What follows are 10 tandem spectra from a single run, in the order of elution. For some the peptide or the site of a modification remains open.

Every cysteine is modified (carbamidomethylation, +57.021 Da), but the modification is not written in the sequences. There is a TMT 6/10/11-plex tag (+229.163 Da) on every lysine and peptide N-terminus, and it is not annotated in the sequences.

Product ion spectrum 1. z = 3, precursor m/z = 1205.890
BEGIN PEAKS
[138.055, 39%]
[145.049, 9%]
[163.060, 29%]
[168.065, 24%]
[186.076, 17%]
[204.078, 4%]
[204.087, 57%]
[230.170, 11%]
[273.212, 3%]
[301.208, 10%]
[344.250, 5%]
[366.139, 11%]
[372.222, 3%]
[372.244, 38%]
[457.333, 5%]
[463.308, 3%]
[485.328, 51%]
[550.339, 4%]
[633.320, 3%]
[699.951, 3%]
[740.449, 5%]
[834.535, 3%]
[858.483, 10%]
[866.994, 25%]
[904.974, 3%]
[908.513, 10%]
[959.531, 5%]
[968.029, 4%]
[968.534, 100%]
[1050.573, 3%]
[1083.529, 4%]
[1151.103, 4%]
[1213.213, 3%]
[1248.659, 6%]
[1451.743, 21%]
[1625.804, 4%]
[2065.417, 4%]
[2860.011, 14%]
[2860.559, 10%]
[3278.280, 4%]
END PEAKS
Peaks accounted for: 463.308 (y2), 550.339 (y3), 1248.659 (y10), 301.208 (b1), 372.244 (b2), 485.328 (b3), 740.449 (b6), 273.212 (a1), 344.250 (a2), 457.333 (a3), 138.055 (HexNAc fragment), 168.065 (HexNAc-2H2O), 186.076 (HexNAc-H2O), 204.087 (HexNAc), 366.139 (HexHexNAc), 866.994 (Y0(2+)), 968.534 (Y1(2+)), 1151.103 (Y3(2+)), 230.170 (tag ion)
Matches: {"AAIPSALDTNSSK carrying about 1882 Da of N-glycan of unsettled composition, taking the precursor as the M+1 isotope peak": 0.90}
Observed mass: 3614.648 Da

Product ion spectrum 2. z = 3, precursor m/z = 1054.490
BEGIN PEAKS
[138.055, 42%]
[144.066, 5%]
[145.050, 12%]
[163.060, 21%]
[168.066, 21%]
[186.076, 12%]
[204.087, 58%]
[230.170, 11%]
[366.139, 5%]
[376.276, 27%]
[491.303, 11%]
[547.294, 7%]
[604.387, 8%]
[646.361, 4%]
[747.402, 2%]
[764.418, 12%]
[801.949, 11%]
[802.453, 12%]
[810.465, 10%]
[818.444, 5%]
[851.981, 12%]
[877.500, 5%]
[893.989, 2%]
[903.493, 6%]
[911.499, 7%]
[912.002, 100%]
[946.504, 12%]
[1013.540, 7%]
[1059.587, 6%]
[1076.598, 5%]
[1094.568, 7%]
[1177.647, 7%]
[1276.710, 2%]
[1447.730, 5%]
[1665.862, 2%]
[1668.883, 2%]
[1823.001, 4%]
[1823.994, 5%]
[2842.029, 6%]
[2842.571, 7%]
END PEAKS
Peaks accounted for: 376.276 (y1), 491.303 (y2), 604.387 (y3), 764.418 (y4), 877.500 (y5), 1076.598 (y7), 1177.647 (y8), 1276.710 (y9), 138.055 (HexNAc fragment), 144.066 (HexNAc fragment), 168.066 (HexNAc-2H2O), 186.076 (HexNAc-H2O), 204.087 (HexNAc), 366.139 (HexHexNAc), 810.465 (Y0(2+)), 912.002 (Y1(2+)), 1013.540 (Y2(2+)), 1094.568 (Y3(2+)), 1823.001 (Y1), 230.170 (tag ion), 1823.994 (Y1 M+1)
Matches: {"N(+1540.53)VTAQICIDK isolated at M+1": 0.90}
Chemical formula: C122[13C]8H220N18[15N]2O66S
Observed mass: 3160.448 Da (M+1 peak)
Residues the ladder does not order: A4-Q5

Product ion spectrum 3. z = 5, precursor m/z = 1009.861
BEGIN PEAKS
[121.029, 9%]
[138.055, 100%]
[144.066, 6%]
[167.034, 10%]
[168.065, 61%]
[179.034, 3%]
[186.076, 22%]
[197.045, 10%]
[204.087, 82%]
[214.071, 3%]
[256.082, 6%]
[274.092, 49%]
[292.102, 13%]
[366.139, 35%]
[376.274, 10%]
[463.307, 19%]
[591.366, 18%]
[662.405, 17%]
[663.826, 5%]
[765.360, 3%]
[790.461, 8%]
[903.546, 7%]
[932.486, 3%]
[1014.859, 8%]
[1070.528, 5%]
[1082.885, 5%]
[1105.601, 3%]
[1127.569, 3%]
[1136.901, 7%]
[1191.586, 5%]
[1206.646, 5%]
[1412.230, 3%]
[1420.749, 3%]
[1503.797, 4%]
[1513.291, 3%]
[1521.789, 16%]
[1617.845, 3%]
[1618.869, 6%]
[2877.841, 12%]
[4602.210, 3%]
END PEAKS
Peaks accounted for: no ion series assigned
Matches: no reliable match
Observed mass: 5044.269 Da

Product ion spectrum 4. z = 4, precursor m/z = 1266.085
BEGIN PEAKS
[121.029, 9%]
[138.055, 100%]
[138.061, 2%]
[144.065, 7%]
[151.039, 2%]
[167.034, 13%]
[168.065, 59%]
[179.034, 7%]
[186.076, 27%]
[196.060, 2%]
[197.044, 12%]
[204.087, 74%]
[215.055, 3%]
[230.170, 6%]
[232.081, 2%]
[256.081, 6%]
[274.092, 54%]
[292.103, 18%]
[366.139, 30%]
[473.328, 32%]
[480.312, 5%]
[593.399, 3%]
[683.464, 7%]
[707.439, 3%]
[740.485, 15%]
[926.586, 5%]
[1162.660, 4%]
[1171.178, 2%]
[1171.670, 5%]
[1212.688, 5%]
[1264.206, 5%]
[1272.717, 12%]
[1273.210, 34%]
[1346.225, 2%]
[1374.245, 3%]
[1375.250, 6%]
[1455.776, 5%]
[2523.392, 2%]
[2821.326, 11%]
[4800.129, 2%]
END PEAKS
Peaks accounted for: 473.328 (y2), 683.464 (y4), 740.485 (y5), 926.586 (y7), 480.312 (b2), 593.399 (b3), 707.439 (b4), 138.055 (HexNAc fragment), 144.065 (HexNAc fragment), 168.065 (HexNAc-2H2O), 186.076 (HexNAc-H2O), 204.087 (HexNAc), 366.139 (HexHexNAc), 1171.178 (Y0(2+)), 1272.717 (Y1(2+)), 1374.245 (Y2(2+)), 230.170 (tag ion), 1171.670 (Y0(2+) M+1), 1273.210 (Y1(2+) M+1)
Matches: {"LHINHNNLTESVGPLPK plus an N-glycan near 2718 Da; its composition is open, taking the precursor as the M+2 isotope peak": 0.90}
Observed mass: 5060.311 Da

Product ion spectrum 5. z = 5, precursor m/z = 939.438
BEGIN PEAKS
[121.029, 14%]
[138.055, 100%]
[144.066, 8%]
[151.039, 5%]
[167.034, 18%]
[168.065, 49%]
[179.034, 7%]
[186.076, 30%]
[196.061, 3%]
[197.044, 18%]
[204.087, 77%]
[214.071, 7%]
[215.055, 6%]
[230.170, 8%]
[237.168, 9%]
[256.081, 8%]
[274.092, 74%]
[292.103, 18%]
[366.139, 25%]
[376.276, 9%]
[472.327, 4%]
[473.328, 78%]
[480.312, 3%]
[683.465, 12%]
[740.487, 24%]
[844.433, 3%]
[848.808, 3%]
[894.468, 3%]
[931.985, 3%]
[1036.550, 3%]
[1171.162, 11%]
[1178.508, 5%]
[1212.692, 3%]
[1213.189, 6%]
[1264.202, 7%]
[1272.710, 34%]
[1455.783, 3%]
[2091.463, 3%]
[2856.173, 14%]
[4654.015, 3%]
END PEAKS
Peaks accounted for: 376.276 (y1), 473.328 (y2), 237.168 (y2(2+)), 683.465 (y4), 740.487 (y5), 480.312 (b2), 138.055 (HexNAc fragment), 144.066 (HexNAc fragment), 168.065 (HexNAc-2H2O), 186.076 (HexNAc-H2O), 204.087 (HexNAc), 274.092 (NeuAc-H2O), 292.103 (NeuAc), 366.139 (HexHexNAc), 848.808 (Y1(3+)), 1171.162 (Y0(2+)), 1272.710 (Y1(2+)), 230.170 (tag ion)
Matches: {"LHINHNNLTESVGPLPK carrying about 2352 Da of N-glycan of unsettled composition": 0.90}
Observed mass: 4692.154 Da

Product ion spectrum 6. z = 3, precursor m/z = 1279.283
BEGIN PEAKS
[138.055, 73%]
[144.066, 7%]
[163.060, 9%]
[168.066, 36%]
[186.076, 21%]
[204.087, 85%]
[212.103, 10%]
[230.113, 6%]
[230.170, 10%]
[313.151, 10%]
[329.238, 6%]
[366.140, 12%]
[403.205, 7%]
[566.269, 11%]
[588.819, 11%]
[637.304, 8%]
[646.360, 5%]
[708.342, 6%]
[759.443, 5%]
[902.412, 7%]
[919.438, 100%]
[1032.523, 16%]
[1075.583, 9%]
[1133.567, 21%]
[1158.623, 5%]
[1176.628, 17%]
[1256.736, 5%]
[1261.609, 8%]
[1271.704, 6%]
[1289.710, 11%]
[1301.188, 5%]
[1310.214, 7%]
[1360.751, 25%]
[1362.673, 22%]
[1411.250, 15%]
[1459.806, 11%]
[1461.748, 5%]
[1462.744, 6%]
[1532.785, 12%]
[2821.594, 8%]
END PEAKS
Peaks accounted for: no ion series assigned
Matches: unassigned
Observed mass: 3834.827 Da

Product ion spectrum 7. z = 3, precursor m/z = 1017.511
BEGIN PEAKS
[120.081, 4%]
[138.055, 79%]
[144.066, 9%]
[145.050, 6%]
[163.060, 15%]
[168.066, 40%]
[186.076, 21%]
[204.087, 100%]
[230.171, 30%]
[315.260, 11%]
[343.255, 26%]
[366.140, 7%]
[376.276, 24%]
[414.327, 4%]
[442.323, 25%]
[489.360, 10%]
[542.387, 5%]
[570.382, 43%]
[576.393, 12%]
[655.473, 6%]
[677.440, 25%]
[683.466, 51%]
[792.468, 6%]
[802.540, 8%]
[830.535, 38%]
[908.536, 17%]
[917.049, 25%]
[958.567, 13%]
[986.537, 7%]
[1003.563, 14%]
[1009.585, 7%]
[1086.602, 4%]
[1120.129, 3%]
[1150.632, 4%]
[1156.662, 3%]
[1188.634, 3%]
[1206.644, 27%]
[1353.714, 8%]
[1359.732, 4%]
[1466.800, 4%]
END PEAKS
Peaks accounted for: 376.276 (y1), 489.360 (y2), 576.393 (y3), 677.440 (y4), 792.468 (y5), 1003.563 (y7), 1150.632 (y8), 343.255 (b1), 442.323 (b2), 570.382 (b3), 683.466 (b4), 830.535 (b5), 1156.662 (b8), 986.537 (y7-NH3), 315.260 (a1), 414.327 (a2), 542.387 (a3), 655.473 (a4), 802.540 (a5), 138.055 (HexNAc fragment), 144.066 (HexNAc fragment), 168.066 (HexNAc-2H2O), 186.076 (HexNAc-H2O), 204.087 (HexNAc), 366.140 (HexHexNAc), 917.049 (Y0(2+)), 1120.129 (Y2(2+)), 120.081 (imm F), 230.171 (tag ion)
Matches: {"LVQLFPN(+1216.42)DTSLK isolated at M+1": 0.90}
Chemical formula: C125[13C]8H219N19[15N]2O58
Observed mass: 3049.511 Da (M+1 peak)
Residues the ladder does not order: P6-N7

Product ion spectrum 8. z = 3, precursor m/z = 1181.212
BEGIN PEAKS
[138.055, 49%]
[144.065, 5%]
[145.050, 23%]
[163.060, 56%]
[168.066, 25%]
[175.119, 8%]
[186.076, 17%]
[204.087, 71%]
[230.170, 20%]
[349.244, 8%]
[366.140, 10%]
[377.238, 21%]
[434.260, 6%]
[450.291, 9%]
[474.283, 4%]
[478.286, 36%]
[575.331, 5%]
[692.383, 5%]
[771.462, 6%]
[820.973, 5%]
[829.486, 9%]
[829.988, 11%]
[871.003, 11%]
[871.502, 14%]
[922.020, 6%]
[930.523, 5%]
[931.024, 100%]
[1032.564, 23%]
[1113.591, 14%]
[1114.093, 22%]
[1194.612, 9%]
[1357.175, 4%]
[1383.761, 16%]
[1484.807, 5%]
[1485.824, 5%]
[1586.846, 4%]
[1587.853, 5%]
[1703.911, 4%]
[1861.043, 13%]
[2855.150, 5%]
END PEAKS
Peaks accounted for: 175.119 (y1), 474.283 (y3), 377.238 (b1), 478.286 (b2), 771.462 (b5), 349.244 (a1), 450.291 (a2), 138.055 (HexNAc fragment), 144.065 (HexNAc fragment), 168.066 (HexNAc-2H2O), 186.076 (HexNAc-H2O), 204.087 (HexNAc), 366.140 (HexHexNAc), 829.486 (Y0(2+)), 931.024 (Y1(2+)), 1032.564 (Y2(2+)), 1113.591 (Y3(2+)), 1194.612 (Y4(2+)), 1861.043 (Y1), 230.170 (tag ion), 829.988 (Y0(2+) M+1), 1114.093 (Y3(2+) M+1)
Matches: {"FTPPVVNVTWLR plus an N-glycan near 1882 Da; its composition is open, taking the precursor as the M+2 isotope peak": 0.90}
Observed mass: 3540.614 Da

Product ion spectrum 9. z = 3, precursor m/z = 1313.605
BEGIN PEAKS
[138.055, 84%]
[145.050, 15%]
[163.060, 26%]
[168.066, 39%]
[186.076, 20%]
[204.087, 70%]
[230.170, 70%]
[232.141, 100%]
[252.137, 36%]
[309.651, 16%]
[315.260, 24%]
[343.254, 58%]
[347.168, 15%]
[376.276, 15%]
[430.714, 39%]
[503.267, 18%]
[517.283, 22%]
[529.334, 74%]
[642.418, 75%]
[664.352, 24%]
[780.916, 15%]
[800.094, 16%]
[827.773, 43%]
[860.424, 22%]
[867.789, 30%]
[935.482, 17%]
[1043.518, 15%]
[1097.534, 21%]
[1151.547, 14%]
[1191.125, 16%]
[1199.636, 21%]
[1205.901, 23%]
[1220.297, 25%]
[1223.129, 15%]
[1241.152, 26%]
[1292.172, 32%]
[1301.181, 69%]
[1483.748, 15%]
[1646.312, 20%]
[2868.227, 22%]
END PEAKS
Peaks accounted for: 232.141 (y2), 347.168 (y3), 503.267 (y4), 252.137 (y4(2+)), 309.651 (y5(2+)), 860.424 (y7), 430.714 (y7(2+)), 935.482 (y16(2+)), 343.254 (b1), 529.334 (b2), 642.418 (b3), 315.260 (a1), 138.055 (HexNAc fragment), 168.066 (HexNAc-2H2O), 186.076 (HexNAc-H2O), 204.087 (HexNAc), 800.094 (Y0(3+)), 867.789 (Y1(3+)), 1043.518 (Y4(3+)), 1097.534 (Y5(3+)), 1199.636 (Y0(2+)), 1301.181 (Y1(2+)), 1483.748 (Y3(2+)), 230.170 (tag ion)
Matches: {"LWLPVN(+1540.53)LTWADLEDRDGR": 0.90}
Chemical formula: C164[13C]4H265N30[15N]O76
Observed mass: 3937.793 Da
Residues the ladder does not order: P4-D11, L12-E13, G17-R18

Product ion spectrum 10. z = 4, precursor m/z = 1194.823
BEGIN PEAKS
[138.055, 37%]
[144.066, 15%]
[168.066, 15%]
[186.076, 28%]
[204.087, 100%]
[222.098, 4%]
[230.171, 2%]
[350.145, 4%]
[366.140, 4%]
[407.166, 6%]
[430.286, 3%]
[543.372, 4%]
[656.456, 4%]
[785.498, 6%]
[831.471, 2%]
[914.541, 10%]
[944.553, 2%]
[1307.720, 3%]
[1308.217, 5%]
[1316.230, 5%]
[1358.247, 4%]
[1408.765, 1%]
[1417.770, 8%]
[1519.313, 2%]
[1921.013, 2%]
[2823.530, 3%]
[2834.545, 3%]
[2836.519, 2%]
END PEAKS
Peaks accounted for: 831.471 (y7), 944.553 (y8), 430.286 (b2), 543.372 (b3), 656.456 (b4), 785.498 (b5), 914.541 (b6), 138.055 (HexNAc fragment), 144.066 (HexNAc fragment), 168.066 (HexNAc-2H2O), 186.076 (HexNAc-H2O), 204.087 (HexNAc), 366.140 (HexHexNAc), 1316.230 (Y0(2+)), 1417.770 (Y1(2+)), 1519.313 (Y2(2+)), 2834.545 (Y1), 230.171 (tag ion)
Matches: {"LSLLEEPGNGTFTVILNQLTSR carrying about 2143 Da of N-glycan of unsettled composition, taking the precursor as the M+2 isotope peak": 0.90}
Observed mass: 4775.263 Da

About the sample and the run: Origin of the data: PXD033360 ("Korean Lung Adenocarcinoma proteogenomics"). Material from Homo sapiens was analysed. Experimental condition: material: lung tissue; clinical group: never-smoker lung adenocarcinoma without EGFR or ALK alteration; extract: tryptic peptides, high-pH reversed-phase fraction, global proteome; fraction: 18. Digestion of the proteins employed trypsin. Instrument: Q Exactive; fragmentation: HCD.